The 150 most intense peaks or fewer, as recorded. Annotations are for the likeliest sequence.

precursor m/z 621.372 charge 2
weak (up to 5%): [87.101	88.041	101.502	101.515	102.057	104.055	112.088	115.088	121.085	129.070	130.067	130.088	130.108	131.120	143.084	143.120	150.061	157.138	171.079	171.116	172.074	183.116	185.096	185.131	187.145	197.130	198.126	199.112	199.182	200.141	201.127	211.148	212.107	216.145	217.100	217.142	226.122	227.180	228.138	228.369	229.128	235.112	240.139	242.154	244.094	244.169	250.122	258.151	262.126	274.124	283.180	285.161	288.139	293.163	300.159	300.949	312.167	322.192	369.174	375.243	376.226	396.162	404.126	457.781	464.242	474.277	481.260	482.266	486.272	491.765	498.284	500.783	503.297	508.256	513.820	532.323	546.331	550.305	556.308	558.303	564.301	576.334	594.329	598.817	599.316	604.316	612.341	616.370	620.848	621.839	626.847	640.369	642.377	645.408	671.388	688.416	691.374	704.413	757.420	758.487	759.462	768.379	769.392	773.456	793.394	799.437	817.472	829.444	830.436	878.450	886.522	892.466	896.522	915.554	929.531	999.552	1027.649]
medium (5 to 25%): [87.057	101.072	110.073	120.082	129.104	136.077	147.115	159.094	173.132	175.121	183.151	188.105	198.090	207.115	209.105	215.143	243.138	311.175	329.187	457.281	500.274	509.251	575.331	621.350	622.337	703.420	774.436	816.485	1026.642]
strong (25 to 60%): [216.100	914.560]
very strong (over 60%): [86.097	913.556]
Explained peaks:
mz,ion
175.121,y(1)
375.243,y(3)
503.297,y(4)
616.370,y(5)
703.420,y(6)
816.485,y(7)
913.556,y(8)
457.281,y(8)++
1026.642,y(9)
513.820,y(9)++
216.100,b(2)
329.187,b(3)
486.272,y(4)-NH3
896.522,y(8)-NH3
198.090,b(2)-H2O
311.175,b(3)-H2O
87.057,a(1)
188.105,a(2)
173.132,int IS-CO
183.116,int IS-H2O
183.151,int LP-CO
187.145,int TL-CO
197.130,int TL-H2O
201.127,int IS
211.148,int LP
215.143,int TL
242.154,int LQ
86.097,immonium L/I
101.072,immonium Q
112.088,immonium R-NH3
87.101,immonium L/I iso1
216.145,int TL iso1
457.781,y(8)++ iso1
914.560,y(8) iso1
1027.649,y(9) iso1
Proposed peptide: NTLPISLQSIR (confidence 0.99)
Mods: none
Formula: C54H96N16O17
Monoisotopic mass: 1240.7139 Da
Share of listed intensity explained: 51%
Bonds covered: 8 of 10
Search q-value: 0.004
Source protein: Leucine-rich PPR motif-containing protein, mitochondrial (LRPPRC, P42704)
Residues: 531-541
Taxon: Homo sapiens
Neutral mass: 1240.729 Da
Order taken from the database: N1-T2, S9-I10

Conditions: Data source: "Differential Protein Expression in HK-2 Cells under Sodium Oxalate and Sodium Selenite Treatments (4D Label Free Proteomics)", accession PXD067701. The sample is from Homo sapiens. Urea lysis, FASP trypsin digestion; nanoLC (EASY nLC 1200, 30 cm C18, 150 min gradient) on Q Exactive HF-X, data-dependent acquisition, HCD top 60. Recorded for this sample: strain: HK-2; material: cells. Protein digestion was performed with trypsin. The method of fragmentation was HCD.